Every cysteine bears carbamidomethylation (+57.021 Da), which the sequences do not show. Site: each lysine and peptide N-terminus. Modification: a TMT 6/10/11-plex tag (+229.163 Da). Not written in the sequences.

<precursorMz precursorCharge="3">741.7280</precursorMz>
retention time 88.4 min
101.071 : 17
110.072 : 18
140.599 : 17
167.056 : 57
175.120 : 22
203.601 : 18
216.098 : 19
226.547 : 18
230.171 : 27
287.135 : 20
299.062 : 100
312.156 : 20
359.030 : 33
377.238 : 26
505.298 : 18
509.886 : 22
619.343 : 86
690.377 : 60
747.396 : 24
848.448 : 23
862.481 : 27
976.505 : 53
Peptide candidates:
1) FQNAGTQVTNALNFAIER, confident, 99%
Mods: only the fixed ones
Monoisotopic mass: 2222.1647 Da
Mass error: -1.1 ppm
Intensity explained: 58%
Protein: Collagen alpha-1(VI) chain (col6a1, A0AB32U3A8)
Organism: Danio rerio
Observed mass: 2222.162 Da
Residues the ladder does not order: V8-A11, L12-E17
Fragment matches: y_1 = 175.120; y_7 = 862.481; b_1 = 377.238; b_2 = 505.298; b_3 = 619.343; b_4 = 690.377; b_5 = 747.396; b_6 = 848.448; b_7 = 976.505; y_2-NH3 = 287.135; internal-TN = 216.098; Imm-Q = 101.071; cleaved tag = 230.171

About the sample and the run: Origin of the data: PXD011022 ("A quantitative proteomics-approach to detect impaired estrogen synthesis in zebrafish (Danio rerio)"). The biological material was derived from Danio rerio. Sample conditions: material: testis; time: 21 days exposure. The digesting enzyme was trypsin. Acquisition was done on Q Exactive.